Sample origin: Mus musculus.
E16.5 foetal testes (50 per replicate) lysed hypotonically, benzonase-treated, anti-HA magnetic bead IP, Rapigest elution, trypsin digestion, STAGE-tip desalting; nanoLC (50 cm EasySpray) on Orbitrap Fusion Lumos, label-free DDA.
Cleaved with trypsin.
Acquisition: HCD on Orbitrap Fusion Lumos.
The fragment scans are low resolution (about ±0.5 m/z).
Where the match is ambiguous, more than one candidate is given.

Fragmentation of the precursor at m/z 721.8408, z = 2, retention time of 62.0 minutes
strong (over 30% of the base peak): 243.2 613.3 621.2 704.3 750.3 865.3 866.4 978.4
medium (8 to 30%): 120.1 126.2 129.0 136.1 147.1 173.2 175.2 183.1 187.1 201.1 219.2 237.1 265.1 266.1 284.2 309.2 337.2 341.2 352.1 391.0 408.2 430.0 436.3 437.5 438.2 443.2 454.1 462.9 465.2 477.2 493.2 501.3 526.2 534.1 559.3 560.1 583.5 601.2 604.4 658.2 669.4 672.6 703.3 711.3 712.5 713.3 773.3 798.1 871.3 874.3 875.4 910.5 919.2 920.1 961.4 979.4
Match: LSTYLDESGSQSR (0.99)
PTMs: none
Formula: C59H95N17O25
Calculated monoisotopic mass: 1441.6685 Da
Precursor mass error: -1.0 ppm
Intensity explained: 34%
Cleavages seen: 8 of 12
Protein's organism: Mus musculus
Observed mass: 1441.667 Da
Stretches of unproven order: L1-S2, T3-Y4, S10-S12
Interpreted peaks:
136.1,Imm-Y
173.2,a2
175.2,y1
183.1,b2-H2O
201.1,b2
284.2,b3-H2O
465.2,b4
477.2,y4
534.1,y5
621.2,y6
750.3,y7
865.3,y8
866.4,y8 isotope
961.4,y9-NH3
978.4,y9
979.4,y9 isotope